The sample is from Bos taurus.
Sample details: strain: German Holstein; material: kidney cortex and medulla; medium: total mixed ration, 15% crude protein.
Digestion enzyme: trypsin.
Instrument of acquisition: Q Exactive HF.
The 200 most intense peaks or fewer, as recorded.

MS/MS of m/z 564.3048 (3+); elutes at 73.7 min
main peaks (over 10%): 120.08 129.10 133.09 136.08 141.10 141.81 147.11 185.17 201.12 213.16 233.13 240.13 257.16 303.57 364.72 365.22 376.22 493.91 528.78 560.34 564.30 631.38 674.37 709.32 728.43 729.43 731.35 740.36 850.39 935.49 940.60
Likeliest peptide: M[Oxidation]LWFQGAIPAAIASAK
Estimated confidence: 0.90
Not ruled out: none in contention
Mods: oxidation on M1
Molecular formula: C79H123N19O20S
Theoretical neutral mass: 1689.8912 Da
Mass error: +0.8 ppm
Intensity explained: 60%
Precursor neutral mass: 1689.893 Da
Peak identities: 120.08: immonium F; 129.10: y1-18; 147.11: y1; 201.12: y2-17; 233.13: a2; 240.13: internal-PAA; 364.72: y8(2+); 365.22: y8(2+) 13C; 376.22: y4; 560.34: y6; 631.38: y7; 728.43: y8; 729.43: y8 13C; 850.39: b7